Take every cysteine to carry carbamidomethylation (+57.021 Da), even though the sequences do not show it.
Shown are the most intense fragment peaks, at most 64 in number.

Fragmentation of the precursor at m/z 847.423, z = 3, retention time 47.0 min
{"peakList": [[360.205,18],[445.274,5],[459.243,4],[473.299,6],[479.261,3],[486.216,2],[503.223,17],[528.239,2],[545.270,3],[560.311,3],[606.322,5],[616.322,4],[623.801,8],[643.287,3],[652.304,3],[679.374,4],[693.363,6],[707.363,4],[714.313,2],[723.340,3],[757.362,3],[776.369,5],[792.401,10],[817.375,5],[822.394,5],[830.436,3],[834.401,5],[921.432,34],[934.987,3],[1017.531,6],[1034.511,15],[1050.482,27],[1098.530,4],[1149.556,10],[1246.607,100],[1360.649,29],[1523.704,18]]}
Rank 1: PVYIYGPLNYNPVEEWFFHR (99%)
PTMs: none | Calculated monoisotopic mass: 2539.2325 Da | Intensity explained: 66% | Cleavages seen: 10 of 19 | Observed mass: 2539.247 Da
Ion assignments: y3 = 459.243, y4 = 606.322, y9(2+) = 623.801, b6 = 693.363, y5 = 792.401, y6 = 921.432, b9 = 1017.531, y7 = 1050.482, y8 = 1149.556, y9 = 1246.607, y10 = 1360.649, y11 = 1523.704

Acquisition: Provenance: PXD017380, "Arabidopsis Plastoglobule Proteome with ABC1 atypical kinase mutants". The sample was sourced from Arabidopsis thaliana. The sample: strain: Col-0; time: 2.5 weeks growth; medium: soil, 16 hour photoperiod. The protein sample was treated with trypsin for digestion. Spectrometer: Q Exactive.